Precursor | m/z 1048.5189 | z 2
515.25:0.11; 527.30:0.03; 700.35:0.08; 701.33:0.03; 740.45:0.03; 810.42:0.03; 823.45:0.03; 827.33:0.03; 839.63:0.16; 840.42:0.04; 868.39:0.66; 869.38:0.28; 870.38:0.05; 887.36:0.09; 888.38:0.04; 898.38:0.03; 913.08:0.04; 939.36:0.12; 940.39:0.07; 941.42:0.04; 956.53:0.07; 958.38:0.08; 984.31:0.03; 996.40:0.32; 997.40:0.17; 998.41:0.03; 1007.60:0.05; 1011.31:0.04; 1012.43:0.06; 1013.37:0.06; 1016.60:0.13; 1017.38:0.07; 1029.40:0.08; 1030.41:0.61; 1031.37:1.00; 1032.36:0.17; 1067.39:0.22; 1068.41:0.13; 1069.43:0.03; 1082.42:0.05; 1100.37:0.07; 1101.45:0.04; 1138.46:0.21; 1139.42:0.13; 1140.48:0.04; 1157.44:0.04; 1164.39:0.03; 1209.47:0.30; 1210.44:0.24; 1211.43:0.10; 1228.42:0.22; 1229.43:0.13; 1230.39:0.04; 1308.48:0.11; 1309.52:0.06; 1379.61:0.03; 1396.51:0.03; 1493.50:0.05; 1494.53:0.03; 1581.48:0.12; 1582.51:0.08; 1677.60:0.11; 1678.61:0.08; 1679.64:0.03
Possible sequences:
1. LASM(ox)PSGGAVAAAGAPAGGAPAAEK (90%)
Modified residues: oxidation on M4
Monoisotopic mass: 2095.0368 Da
Precursor error: -6.5 ppm
Intensity explained: 52%
Backbone bonds with an ion: 13 of 24
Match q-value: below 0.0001
Taxon: Bemisia tabaci
Order not fixed by the main ion series: L1-A2, P5-G8, P16-A17, G18-A20, P21-K25
Fragment assignments:
515.25 y5
700.35 y8
701.33 y8 isotope
839.63 y21 2+
868.39 y10
887.36 b10
888.38 b10 isotope
913.08 y22 2+
939.36 y11
956.53 y23 2+
958.38 b11
996.40 y12
997.40 y12 isotope
1011.31 b12-H2O
1029.40 b12
1067.39 y13
1068.41 y13 isotope
1082.42 b13-H2O
1100.37 b13
1101.45 b13 isotope
1138.46 y14
1157.44 b14
1209.47 y15
1228.42 b15
1229.43 b15 isotope
1308.48 y16
1309.52 y16 isotope
1379.61 y17
1396.51 b17
1581.48 b20
1582.51 b20 isotope
1677.60 y21

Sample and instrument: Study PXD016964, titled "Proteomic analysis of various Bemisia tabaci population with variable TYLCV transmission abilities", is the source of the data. The sample was sourced from Bemisia tabaci. Digested with trypsin. The peptides were measured on LTQ Orbitrap Velos. Fragment masses are of low resolution, good to about 0.5 m/z.